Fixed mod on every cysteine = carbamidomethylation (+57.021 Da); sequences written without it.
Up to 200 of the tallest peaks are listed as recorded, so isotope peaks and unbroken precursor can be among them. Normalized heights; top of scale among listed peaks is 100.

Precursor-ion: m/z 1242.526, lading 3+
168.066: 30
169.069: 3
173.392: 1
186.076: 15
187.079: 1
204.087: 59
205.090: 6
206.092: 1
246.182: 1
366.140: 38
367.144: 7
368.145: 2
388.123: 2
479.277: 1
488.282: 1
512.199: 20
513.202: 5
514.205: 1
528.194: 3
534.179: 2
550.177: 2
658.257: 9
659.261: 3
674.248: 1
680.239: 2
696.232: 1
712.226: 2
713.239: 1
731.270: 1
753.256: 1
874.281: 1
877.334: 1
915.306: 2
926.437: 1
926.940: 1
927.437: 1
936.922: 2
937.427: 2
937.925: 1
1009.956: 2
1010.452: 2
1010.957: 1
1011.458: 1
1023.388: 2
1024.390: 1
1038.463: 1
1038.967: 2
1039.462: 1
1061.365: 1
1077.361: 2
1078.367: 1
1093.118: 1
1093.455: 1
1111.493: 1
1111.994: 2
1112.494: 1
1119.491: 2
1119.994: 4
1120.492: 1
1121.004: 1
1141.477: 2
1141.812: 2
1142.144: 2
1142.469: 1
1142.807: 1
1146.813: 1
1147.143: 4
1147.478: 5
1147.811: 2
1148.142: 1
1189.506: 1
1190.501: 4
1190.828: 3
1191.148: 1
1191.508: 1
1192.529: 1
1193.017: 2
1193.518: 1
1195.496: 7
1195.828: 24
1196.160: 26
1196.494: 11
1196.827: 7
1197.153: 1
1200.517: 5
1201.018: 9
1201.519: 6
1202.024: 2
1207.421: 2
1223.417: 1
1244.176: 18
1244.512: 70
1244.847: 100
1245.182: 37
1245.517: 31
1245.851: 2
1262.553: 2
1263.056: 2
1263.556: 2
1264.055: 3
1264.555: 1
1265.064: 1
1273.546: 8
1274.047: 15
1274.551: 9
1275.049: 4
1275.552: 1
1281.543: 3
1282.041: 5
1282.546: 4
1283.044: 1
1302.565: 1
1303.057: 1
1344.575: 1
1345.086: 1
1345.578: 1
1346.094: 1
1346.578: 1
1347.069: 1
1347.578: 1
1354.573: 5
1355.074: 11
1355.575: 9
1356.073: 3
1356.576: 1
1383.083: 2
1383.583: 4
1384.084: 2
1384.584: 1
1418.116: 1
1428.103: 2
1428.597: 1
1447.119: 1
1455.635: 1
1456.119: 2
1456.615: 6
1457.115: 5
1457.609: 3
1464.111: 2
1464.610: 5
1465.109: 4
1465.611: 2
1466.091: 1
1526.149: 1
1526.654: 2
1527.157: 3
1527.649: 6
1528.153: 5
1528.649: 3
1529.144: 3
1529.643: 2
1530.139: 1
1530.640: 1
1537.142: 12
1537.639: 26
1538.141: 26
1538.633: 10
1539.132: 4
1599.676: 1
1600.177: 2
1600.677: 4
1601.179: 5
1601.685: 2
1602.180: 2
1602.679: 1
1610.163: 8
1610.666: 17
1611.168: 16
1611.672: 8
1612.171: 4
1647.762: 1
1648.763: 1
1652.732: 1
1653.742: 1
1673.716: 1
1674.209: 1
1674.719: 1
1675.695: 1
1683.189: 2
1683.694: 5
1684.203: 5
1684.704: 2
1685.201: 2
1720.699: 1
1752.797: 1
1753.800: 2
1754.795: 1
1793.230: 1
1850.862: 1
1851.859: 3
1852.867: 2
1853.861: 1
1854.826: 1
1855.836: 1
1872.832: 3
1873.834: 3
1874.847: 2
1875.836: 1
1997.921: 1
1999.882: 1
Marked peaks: -
Shortlist: unassigned

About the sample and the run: Source organism: Homo sapiens. The sample: extract: anti-MSLN affinity-purified shed MSLN, trypsin digest; fraction: fraction 4. Digestion was done with trypsin. The instrument used was Orbitrap Fusion.